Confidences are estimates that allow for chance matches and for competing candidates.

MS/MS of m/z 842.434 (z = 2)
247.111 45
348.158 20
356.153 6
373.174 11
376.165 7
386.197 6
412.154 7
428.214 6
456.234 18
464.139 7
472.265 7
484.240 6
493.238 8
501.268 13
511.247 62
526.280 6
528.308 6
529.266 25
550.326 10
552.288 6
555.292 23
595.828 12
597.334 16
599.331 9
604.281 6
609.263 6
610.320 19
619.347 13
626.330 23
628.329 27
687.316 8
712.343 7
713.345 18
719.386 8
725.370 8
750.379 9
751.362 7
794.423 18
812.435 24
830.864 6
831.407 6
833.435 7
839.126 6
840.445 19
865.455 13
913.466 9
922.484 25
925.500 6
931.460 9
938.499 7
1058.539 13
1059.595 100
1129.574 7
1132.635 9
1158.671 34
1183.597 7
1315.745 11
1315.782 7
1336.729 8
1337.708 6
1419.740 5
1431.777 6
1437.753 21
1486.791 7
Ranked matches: {"MPQVVAPAAGPIGFTPM": "secure, 99%"}
Modifications: none
Chemical formula: C77H122N18O20S2
Neutral mass: 1682.853 Da
Specificity: one end was not made by the enzyme
Residues whose order the peaks leave open: M1-V4, P7-A8, P11-I12, G13-F14, P16-M17
Explained peaks:
* 247.111 = y2
* 348.158 = y3
* 1058.539 = y11
* 1129.574 = y12
* 456.234 = b4
* 555.292 = b5
* 626.330 = b6
* 794.423 = b8
* 865.455 = b9
* 922.484 = b10
* 1132.635 = b12
* 1336.729 = b14
* 1437.753 = b15
* 1419.740 = b15-H2O
* 833.435 = precursor-H2O^2+

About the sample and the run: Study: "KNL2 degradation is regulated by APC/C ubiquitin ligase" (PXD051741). Sample species: Arabidopsis thaliana. Protease for the digest: trypsin. Instrument | maXis.